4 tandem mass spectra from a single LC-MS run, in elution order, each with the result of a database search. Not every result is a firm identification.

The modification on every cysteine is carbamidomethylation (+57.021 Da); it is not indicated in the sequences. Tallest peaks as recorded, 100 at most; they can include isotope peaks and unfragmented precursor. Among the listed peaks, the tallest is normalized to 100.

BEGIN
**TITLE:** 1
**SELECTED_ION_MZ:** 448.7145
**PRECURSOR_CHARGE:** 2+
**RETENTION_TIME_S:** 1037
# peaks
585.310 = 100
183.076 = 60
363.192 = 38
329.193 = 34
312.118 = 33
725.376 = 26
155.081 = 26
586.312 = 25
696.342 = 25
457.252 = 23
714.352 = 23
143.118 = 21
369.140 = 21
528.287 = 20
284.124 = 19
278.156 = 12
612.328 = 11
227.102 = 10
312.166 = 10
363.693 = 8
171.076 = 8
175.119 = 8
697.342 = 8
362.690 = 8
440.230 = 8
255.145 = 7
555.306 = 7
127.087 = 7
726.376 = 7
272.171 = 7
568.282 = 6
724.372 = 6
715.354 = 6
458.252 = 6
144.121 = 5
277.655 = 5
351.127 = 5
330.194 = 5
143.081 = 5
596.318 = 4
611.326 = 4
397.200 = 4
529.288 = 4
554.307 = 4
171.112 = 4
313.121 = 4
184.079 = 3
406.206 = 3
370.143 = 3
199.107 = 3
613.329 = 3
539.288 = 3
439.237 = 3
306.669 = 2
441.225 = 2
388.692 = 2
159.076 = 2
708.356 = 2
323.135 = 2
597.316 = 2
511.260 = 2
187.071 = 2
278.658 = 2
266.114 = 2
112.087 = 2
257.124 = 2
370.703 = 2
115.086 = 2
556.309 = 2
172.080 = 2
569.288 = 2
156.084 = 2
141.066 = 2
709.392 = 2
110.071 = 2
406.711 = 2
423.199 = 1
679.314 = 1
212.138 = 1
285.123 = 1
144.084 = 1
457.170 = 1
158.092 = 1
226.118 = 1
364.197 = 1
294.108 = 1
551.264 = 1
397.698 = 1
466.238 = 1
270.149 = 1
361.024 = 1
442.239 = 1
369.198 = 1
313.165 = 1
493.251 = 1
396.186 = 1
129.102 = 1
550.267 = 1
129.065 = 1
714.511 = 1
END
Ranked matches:
1) [Formyl]-GPEGAQGPR (fairly high)
Backbone bonds with an ion: 8 of 8; Protein's organism: Homo sapiens; Stretches of unproven order: none
Explained peaks:
| m/z | ion |
|---|---|
| 112.09 | imm R-NH3 |
| 129.07 | internal GA |
| 155.08 | a2+ |
| 156.08 | a2+ isotope |
| 158.09 | y1-NH3+ |
| 159.08 | internal EG-CO |
| 175.12 | y1+ |
| 183.08 | b2+ |
| 184.08 | b2+ isotope |
| 187.07 | internal EG |
| 199.11 | internal PE-CO |
| 227.10 | internal PE |
| 255.15 | y2-NH3+ |
| 257.12 | internal GAQ |
| 272.17 | y2+ |
| 284.12 | a3+ |
| 294.11 | b3-H2O+ |
| 312.12 | b3+ |
| 312.17 | y3-NH3+ |
| 313.12 | b3+ isotope |
| 329.19 | y3+ |
| 330.19 | y3+ isotope |
| 351.13 | b4-H2O+ |
| 369.14 | b4+ |
| 370.14 | b4+ isotope |
| 397.20 | y8-H2O++ |
| 397.70 | y8-H2O++ isotope |
| 406.21 | y8++ |
| 406.71 | y8++ isotope |
| 439.24 | y4-H2O+ |
| 457.25 | y4+ |
| 458.25 | y4+ isotope |
| 511.26 | y5-NH3+ |
| 528.29 | y5+ |
| 529.29 | y5+ isotope |
| 568.28 | y6-NH3+ |
| 569.29 | y6-NH3+ isotope |
| 585.31 | y6+ |
| 586.31 | y6+ isotope |
| 696.34 | y7-H2O+ |
| 697.34 | y7-H2O+ isotope |
| 714.35 | y7+ |
| 715.35 | y7+ isotope |

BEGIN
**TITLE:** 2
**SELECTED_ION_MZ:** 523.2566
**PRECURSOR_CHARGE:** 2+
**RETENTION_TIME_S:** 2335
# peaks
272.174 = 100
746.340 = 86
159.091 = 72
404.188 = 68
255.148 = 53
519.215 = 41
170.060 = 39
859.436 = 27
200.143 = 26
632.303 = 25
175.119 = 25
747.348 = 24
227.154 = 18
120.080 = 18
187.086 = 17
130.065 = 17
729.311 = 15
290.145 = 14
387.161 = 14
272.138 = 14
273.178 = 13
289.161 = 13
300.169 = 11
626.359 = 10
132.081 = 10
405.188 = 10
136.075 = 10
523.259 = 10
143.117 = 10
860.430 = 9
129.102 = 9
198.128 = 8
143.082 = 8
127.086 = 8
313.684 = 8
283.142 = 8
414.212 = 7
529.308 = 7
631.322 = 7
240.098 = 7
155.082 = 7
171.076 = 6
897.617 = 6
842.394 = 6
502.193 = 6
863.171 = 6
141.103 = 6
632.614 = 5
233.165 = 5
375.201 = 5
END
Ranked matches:
1) WINLDN[Deamidated]NR (medium)
2) WINLDNN[Deamidated]R (very low)
Protein's organism: Homo sapiens
Explained peaks (first sequence):
| m/z | ion |
|---|---|
| 159.09 | imm W |
| 175.12 | y1+ |
| 272.14 | y2-NH3+ |
| 272.17 | a2+ |
| 273.18 | a2+ isotope |
| 289.16 | y2+ |
| 300.17 | b2+ |
| 387.16 | y3-NH3+ |
| 404.19 | y3+ |
| 405.19 | y3+ isotope |
| 414.21 | b3+ |
| 502.19 | y4-NH3+ |
| 519.22 | y4+ |
| 523.26 | prec++ |
| 632.30 | y5+ |
| 729.31 | y6-NH3+ |
| 746.34 | y6+ |
| 747.35 | y6+ isotope |
| 842.39 | y7-NH3+ |

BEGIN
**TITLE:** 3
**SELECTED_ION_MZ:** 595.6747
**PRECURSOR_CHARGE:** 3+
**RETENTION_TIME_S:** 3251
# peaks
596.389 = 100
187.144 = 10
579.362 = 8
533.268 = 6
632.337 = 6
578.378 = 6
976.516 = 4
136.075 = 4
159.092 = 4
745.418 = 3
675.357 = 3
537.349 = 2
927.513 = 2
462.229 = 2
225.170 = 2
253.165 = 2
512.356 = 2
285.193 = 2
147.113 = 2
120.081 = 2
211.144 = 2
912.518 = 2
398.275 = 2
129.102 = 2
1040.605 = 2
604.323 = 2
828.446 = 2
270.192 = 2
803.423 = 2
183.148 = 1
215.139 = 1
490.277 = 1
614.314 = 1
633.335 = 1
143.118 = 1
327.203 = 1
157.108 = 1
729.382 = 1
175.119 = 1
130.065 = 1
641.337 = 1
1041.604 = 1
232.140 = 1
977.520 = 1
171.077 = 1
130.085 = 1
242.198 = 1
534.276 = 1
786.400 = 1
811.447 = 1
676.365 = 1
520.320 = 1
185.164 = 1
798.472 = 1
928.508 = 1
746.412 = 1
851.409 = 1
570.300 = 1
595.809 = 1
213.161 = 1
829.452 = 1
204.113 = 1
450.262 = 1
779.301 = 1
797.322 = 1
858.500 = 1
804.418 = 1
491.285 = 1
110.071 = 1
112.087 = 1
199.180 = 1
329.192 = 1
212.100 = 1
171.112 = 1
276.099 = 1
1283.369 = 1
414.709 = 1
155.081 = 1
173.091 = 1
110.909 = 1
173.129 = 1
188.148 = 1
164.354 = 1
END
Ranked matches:
1) VSKEK[Formyl]EVVLLVATEGR (low)
2) [Formyl]-VSKEKEVVLLVATEGR (very low)
3) VSK[Formyl]EKEVVLLVATEGR (very low)
Protein's organism: Homo sapiens
Explained peaks (first sequence):
| m/z | ion |
|---|---|
| 112.09 | imm R-NH3 |
| 157.11 | y1-H2O+ |
| 175.12 | y1+ |
| 232.14 | y2+ |
| 462.23 | y4+ |
| 533.27 | y5+ |
| 534.28 | y5+ isotope |
| 632.34 | y6+ |
| 633.34 | y6+ isotope |
| 729.38 | b6+ |
| 745.42 | y7+ |
| 828.45 | b7+ |
| 829.45 | b7+ isotope |
| 858.50 | y8+ |
| 927.51 | b8+ |
| 928.51 | b8+ isotope |
| 1040.61 | b9+ |
| 1041.60 | b9+ isotope |

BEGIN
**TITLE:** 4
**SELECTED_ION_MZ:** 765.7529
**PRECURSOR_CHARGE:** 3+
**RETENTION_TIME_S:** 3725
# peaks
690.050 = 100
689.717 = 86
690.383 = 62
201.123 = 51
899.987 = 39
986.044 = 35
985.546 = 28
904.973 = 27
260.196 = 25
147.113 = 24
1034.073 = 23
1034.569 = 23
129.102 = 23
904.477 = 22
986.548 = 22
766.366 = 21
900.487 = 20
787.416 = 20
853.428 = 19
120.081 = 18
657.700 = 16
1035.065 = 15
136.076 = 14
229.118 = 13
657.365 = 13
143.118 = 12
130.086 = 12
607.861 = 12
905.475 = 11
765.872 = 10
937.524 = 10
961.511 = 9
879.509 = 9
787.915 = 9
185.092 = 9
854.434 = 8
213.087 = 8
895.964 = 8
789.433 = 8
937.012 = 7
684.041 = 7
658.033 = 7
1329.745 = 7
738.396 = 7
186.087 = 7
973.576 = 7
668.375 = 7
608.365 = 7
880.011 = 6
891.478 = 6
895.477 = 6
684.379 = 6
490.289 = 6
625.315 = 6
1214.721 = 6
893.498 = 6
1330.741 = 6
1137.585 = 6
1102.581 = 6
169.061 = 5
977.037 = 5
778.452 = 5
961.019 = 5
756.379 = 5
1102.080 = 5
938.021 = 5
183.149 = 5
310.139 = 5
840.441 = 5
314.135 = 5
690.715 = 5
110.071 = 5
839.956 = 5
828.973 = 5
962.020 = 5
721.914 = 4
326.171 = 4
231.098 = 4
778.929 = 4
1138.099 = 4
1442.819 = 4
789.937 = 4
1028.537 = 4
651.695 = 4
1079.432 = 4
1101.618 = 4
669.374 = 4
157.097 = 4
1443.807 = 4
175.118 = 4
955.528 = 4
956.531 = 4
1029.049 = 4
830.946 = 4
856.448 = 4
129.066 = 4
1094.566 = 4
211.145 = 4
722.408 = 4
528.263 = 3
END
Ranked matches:
1) DLPPDTTLLDLQNNK[Methyl]ITEIK (fairly high)
Backbone bonds with an ion: 14 of 19; Protein's organism: Homo sapiens; Stretches of unproven order: D1-L2, N13-I16, T17-E18
Explained peaks:
| m/z | ion |
|---|---|
| 129.10 | y1-H2O+ |
| 130.09 | y1-NH3+ |
| 147.11 | y1+ |
| 201.12 | a2+ |
| 229.12 | b2+ |
| 260.20 | y2+ |
| 310.14 | internal PPD |
| 314.14 | internal PDT |
| 326.17 | b3+ |
| 490.29 | y4+ |
| 528.26 | internal PDTTL |
| 607.86 | y10++ |
| 608.37 | y10++ isotope |
| 625.32 | internal PPDTTL |
| 657.37 | y17+++ |
| 657.70 | y17+++ isotope |
| 658.03 | y17+++ 2nd isotope |
| 689.72 | y18+++ |
| 690.05 | y18+++ isotope |
| 690.38 | y18+++ 2nd isotope |
| 690.72 | y18+++ 3rd isotope |
| 721.91 | y12++ |
| 778.45 | y13++ |
| 828.97 | y14++ |
| 853.43 | b8+ |
| 854.43 | b8+ isotope |
| 879.51 | y15++ |
| 880.01 | y15++ isotope |
| 937.01 | y16++ |
| 973.58 | y8+ |
| 977.04 | y17-NH3++ |
| 985.55 | y17++ |
| 986.04 | y17++ isotope |
| 986.55 | y17++ 2nd isotope |
| 1034.07 | y18++ |
| 1034.57 | y18++ isotope |
| 1035.07 | y18++ 2nd isotope |
| 1101.62 | y9+ |
| 1214.72 | y10+ |
| 1329.75 | y11+ |
| 1330.74 | y11+ isotope |
| 1442.82 | y12+ |

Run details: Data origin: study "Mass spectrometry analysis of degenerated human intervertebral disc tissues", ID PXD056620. The sample analysed here came from Homo sapiens. Experimental condition: material: intervertebral disc; clinical group: degenerative disc disease. The digesting enzyme was trypsin. The spectra come from Q Exactive HF, and fragmentation was by HCD.